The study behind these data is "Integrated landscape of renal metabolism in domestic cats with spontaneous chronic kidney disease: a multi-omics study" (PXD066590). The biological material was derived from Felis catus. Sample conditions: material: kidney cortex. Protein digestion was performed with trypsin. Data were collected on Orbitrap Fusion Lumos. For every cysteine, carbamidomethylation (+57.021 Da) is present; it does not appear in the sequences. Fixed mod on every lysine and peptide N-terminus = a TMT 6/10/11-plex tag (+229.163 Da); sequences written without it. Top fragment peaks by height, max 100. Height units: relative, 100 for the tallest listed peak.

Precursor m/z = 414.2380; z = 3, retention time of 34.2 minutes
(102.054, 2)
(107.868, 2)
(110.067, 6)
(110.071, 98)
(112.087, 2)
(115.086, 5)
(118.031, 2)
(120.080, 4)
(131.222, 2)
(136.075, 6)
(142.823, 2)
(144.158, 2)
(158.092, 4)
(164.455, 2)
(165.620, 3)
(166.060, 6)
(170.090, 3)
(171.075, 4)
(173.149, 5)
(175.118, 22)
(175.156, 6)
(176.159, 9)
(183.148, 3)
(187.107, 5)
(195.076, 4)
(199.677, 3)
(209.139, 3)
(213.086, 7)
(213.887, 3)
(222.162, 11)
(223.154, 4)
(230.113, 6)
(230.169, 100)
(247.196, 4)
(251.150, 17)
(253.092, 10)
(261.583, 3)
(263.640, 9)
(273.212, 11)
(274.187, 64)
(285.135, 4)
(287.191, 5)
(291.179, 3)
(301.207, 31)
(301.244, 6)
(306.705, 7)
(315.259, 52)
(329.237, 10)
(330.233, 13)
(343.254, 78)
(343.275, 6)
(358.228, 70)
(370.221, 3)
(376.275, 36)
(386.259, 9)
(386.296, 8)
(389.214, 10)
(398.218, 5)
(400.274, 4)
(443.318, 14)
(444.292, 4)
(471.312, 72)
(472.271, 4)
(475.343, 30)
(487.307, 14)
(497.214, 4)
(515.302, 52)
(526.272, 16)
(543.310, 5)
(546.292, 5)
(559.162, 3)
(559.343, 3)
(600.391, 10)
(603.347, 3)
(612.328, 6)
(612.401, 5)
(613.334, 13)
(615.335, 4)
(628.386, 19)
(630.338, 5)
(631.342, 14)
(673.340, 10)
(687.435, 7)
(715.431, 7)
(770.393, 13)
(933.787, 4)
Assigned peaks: 175.12: y1, 274.19: y2, 389.21: y3, 526.27: y4, 263.64: y4²⁺, 673.34: y5, 770.39: y6, 358.23: b1, 471.31: b2, 715.43: b4, 158.09: y1-NH3, 330.23: a1, 443.32: a2, 687.44: a4, 497.21: PFHD internal, 110.07: imm(H), 112.09: imm(R-NH3), 120.08: imm(F), 230.17: intact tag
Sequence: QIPFHDVR
Conf.: high
Modifications: only the fixed ones | Precursor error: -0.4 ppm | Share of listed intensity explained: 46% | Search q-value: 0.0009 | From protein: Fragile X messenger ribonucleoprotein 1 (FMR1, A0ABI7WGL7) | Position in protein: 167-174 | Organism: Felis catus | Neutral mass: 1239.692 Da | Residues whose order the peaks leave open: none